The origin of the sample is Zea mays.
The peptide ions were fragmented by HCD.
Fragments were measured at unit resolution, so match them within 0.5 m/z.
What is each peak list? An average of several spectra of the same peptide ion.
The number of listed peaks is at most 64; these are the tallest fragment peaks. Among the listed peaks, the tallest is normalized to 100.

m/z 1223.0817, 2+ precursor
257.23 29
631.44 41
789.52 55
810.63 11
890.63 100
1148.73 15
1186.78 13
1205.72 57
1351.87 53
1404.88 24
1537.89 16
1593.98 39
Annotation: 890.63 = y9, 789.52 = y8, 1351.87 = y14, 631.44 = y6, 1593.98 = y17, 257.23 = y2-H2O, 1537.89 = b17-H2O, 1186.78 = y13-H2O
First choice: SGELSGSSM[Oxidation]GGQFGSAVTSAVTGVQK (uncertain)